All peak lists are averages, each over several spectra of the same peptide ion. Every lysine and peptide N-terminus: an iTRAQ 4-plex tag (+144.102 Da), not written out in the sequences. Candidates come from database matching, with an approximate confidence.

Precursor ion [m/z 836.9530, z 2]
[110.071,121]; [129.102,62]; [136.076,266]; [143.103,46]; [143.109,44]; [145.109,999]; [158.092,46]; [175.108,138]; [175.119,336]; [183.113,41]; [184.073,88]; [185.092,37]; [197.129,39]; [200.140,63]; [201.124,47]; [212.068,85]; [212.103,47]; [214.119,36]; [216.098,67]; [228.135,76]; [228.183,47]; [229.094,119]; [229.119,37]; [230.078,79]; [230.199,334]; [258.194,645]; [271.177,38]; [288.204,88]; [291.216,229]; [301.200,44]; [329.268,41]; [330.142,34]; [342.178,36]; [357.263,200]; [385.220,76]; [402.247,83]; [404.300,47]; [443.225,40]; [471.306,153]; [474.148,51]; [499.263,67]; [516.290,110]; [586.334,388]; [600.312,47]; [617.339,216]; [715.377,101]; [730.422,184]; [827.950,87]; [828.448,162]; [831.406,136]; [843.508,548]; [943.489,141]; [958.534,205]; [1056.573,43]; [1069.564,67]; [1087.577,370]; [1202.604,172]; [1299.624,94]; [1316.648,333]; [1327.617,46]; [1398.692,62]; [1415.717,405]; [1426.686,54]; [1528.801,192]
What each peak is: 145.11 [cleaved tag]; 158.09 [y1-NH3+]; 175.12 [y1+]; 200.14 [int(NL-CO)]; 201.12 [int(DL-CO)]; 214.12 [int(VN)]; 216.10 [int(TN)]; 228.14 [int(NL)]; 229.09 [int(NN)]; 229.12 [int(DL)]; 230.08 [int(ND)]; 230.20 [a1+]; 258.19 [b1+]; 271.18 [y2-NH3+]; 288.20 [y2+]; 329.27 [a2+]; 330.14 [int(TNN)]; 342.18 [int(NNL)]; 357.26 [b2+]; 385.22 [y3-NH3+]; 402.25 [y3+]; 443.23 [int(LTNN)]; 471.31 [b3+]; 474.15 [int(NDED)]; 499.26 [y4-NH3+]; 516.29 [y4+]; 586.33 [b4+]; 600.31 [y5-NH3+]; 617.34 [y5+]; 715.38 [b5+]; 730.42 [y6+]; 827.95 [precursor-H2O++]; 828.45 [precursor-NH3++]; 843.51 [y7+]; 943.49 [b7+]; 958.53 [y8+]; 1056.57 [b8+]; 1069.56 [y9-H2O+]; 1087.58 [y9+]; 1202.60 [y10+]; 1299.62 [y11-NH3+]; 1316.65 [y11+]; 1398.69 [y12-NH3+]; 1415.72 [y12+]
Likeliest peptide: IVNDEDLLTNNLR
Match confidence: firm
Modifications: only the fixed ones; Formula: C68[13C]3H121N20[15N]O25; Theoretical neutral mass: 1671.8913 Da; Residues whose order the peaks leave open: none

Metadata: Source species: Plasmodium falciparum. Which fragmentation method? HCD.